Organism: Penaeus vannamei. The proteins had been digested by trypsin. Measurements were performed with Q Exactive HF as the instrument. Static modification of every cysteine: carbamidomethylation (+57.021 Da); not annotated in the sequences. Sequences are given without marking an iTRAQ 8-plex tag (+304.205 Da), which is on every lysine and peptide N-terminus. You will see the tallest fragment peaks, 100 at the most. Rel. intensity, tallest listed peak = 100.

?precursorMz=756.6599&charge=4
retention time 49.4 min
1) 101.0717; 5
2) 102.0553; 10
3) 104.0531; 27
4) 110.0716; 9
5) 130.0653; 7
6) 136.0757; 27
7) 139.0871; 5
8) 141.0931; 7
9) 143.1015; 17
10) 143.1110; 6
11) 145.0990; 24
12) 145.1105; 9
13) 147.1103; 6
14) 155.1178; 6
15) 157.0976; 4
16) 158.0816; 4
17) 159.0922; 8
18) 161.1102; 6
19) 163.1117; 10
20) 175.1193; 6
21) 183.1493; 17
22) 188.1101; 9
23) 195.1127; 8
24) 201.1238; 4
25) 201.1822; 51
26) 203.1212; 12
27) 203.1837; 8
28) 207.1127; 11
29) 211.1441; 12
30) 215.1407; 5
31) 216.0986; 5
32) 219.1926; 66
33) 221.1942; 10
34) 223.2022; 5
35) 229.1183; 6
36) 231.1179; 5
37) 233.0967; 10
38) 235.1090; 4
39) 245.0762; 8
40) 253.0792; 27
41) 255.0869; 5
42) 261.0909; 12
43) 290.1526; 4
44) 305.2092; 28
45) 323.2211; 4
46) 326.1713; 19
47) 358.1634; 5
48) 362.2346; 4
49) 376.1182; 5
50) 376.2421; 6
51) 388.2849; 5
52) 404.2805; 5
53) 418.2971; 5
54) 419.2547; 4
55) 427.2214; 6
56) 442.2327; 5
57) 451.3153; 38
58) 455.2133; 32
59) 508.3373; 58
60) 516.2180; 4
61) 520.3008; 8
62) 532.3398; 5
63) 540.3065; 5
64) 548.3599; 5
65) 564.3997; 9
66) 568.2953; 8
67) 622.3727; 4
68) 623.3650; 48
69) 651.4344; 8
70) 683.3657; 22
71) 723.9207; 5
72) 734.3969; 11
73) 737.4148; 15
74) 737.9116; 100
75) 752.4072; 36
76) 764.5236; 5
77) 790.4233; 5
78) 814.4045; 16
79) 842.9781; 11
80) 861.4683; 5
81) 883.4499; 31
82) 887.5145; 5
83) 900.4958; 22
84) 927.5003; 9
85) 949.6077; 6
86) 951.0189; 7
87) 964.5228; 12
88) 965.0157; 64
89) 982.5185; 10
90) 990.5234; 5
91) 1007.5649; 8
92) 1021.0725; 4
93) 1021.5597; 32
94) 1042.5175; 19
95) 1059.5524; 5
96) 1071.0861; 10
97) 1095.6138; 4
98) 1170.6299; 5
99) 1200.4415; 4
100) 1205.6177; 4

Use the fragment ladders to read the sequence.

The neutral mass is 3022.610 Da for the 4+ precursor at m/z 756.6599.

y ions in order from the C-terminus, measured from water plus a proton (19.018):
y1 451.3153: +432.2975 = K(+304.21)
y2 508.3373: +57.0220 = G
y3 623.3650: +115.0277 = D
y4 752.4072: +129.0422 = E
y5 883.4499: +131.0427 = M
y6 982.5185: +99.0686 = V
y7 1095.6138: +113.0953 = L/I
From the last y ion to the intact peptide (MH+): 1928.00 = a gap of unknown composition

b ions read from the N-terminal end; the starting point is a proton (1.007):
b1 362.2346: +361.2273 = G with the terminal +304.21
b2 419.2547: +57.0201 = G
b3 520.3008: +101.0461 = T
b4 683.3657: +163.0649 = Y
b5 814.4045: +131.0388 = M
b6 927.5003: +113.0958 = L/I
b7 1042.5175: +115.0172 = D

Between the cleavages of b 1042.5175 and y 1095.6138, by the precursor mass: 886.49 = a gap of unknown composition

Combined: GGTYMLD{886.49}LVMEDGK. These steps give only the mass of each gap. Read L as L or I.

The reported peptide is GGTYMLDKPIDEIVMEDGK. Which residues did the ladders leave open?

886.49: K(+304.21)PIDE, 886.507 by calculation
Calculated mass 3022.612 Da; observed 3022.610 Da.

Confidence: 0.99
Assigned peaks:
451.32	y1
508.34	y2
623.37	y3
752.41	y4
883.45	y5
442.23	y5^2
982.52	y6
1095.61	y7
737.41	y14^3
362.23	b1
419.25	b2
520.30	b3
683.37	b4
814.40	b5
927.50	b6
1042.52	b7
737.91	b8^2
842.98	b10^2
900.50	b11^2
965.02	b12^2
1021.56	b13^2
1071.09	b14^2
734.40	y4-H2O
183.15	internal PI-CO
201.12	internal LD-CO
203.12	internal VM-CO
211.14	internal PI
229.12	internal LD
231.12	internal VM
233.10	internal ME-CO
245.08	internal DE
261.09	internal ME
326.17	internal PID
358.16	internal IDE
376.12	internal MED
455.21	internal PIDE
568.30	internal PIDEI
102.06	imm E
104.05	imm M
136.08	imm Y